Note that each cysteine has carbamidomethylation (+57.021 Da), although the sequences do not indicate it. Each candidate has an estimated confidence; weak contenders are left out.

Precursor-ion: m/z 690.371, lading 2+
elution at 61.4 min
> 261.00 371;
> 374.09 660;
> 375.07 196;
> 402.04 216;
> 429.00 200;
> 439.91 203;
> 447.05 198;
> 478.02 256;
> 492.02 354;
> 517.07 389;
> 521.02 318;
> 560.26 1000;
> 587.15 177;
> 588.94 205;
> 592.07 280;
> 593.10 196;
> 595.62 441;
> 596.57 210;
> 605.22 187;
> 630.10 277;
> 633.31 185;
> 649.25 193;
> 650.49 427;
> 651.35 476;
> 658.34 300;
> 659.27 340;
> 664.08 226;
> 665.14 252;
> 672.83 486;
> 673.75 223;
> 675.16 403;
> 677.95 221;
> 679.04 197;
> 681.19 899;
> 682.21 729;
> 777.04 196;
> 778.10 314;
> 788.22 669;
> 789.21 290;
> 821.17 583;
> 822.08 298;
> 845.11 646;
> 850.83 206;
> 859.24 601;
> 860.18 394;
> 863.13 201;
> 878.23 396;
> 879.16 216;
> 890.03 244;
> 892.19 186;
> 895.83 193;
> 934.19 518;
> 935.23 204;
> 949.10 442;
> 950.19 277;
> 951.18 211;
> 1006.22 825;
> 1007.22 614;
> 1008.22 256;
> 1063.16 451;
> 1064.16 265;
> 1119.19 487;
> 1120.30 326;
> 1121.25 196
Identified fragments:
560.26  y10++
681.19  p-H2O++
1006.22  y9+
788.22  y7+
374.09  b3+
1007.22  y9+ 13C
859.24  y8+
1119.19  y10+
860.18  y8+ 13C
517.07  y4+
261.00  b2+
1120.30  y10+ 13C
521.02  b4+
789.21  y7+ 13C
592.07  b5+
630.10  y5+
402.04  y3+
863.13  b8+
375.07  b3+ 13C
Rank 1: M[Oxidation]ILFATGIDNIR
Reliability: 85%
Competing matches: M[Oxidation]ILFATGLDNIR, 10%
PTMs: oxidation on M1
Formula: C61H102N16O18S
Theoretical neutral mass: 1378.7279 Da
Share of listed intensity explained: 40%
Backbone bonds with an ion: 7 of 11
Observed mass: 1378.727 Da
Order not fixed by the main ion series: M1-I2, T6-G7, N10-R12

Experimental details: Digestion of the proteins employed trypsin. Fragmentation method: CID. Fragments were measured at unit resolution, so match them within 0.5 m/z.